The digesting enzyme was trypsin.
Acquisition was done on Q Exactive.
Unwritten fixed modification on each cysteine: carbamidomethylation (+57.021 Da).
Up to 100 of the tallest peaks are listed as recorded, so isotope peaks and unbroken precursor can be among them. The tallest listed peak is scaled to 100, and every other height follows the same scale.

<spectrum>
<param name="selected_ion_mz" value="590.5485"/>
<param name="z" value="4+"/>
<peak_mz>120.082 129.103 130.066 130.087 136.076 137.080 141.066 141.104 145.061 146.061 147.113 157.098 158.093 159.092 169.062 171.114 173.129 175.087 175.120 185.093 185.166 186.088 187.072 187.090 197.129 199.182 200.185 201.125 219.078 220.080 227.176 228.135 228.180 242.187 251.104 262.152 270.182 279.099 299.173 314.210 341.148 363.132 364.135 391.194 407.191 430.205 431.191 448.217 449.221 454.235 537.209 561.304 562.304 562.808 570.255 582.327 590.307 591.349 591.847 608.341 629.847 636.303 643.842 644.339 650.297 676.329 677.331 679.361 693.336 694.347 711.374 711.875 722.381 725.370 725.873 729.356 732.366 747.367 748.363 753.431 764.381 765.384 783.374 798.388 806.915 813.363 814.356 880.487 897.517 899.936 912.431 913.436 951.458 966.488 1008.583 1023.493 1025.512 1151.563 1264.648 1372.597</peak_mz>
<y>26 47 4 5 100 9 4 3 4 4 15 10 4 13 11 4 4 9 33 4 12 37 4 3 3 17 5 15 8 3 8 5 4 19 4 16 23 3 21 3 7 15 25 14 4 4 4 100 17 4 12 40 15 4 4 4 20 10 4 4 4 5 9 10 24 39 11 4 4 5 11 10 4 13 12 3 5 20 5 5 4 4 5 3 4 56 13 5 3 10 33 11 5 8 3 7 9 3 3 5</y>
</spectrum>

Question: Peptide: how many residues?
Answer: 20 amino acid residues.

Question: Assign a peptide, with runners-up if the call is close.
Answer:
1. GQLKPDQLKDYYYADLGSER - near certain, 99%

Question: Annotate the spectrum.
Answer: 136.076 [Imm-Y] | 137.080 [Imm-Y M+1] | 145.061 [internal GS] | 158.093 [a2] | 169.062 [b2-NH3] | 171.114 [internal LG] | 175.120 [y1] | 186.088 [b2] | 187.072 [internal AD] | 187.090 [b2 M+1] | 242.187 [internal LK] | 251.104 [internal DY-CO] | 279.099 [internal DY] | 299.173 [b3] | 341.148 [internal PDQ] | 391.194 [y3] | 407.191 [internal KDY] | 430.205 [y4-H2O] | 431.191 [y4-NH3] | 448.217 [y4] | 449.221 [y4 M+1] | 454.235 [internal PDQL] | 561.304 [y5] | 562.304 [y5 M+1] | 570.255 [internal KDYY] | 582.327 [internal PDQLK] | 643.842 [b11++] | 644.339 [b11++ M+1] | 676.329 [y6] | 677.331 [y6 M+1] | 725.370 [b12++] | 725.873 [b12++ M+1] | 729.356 [y7-H2O] | 747.367 [y7] | 798.388 [b13-NH3++] | 806.915 [b13++] | 880.487 [b8] | 899.936 [b15++] | 1008.583 [b9] | 1151.563 [y19++]

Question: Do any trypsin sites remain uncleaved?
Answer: Number missed: 1, directly after K9.

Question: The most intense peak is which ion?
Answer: The m/z 448.217 peak is y4, meaning the last 4 residues (GSER), charge 1+.

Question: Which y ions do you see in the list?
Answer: y1, y3, y4, y5, y6, y7 and y19.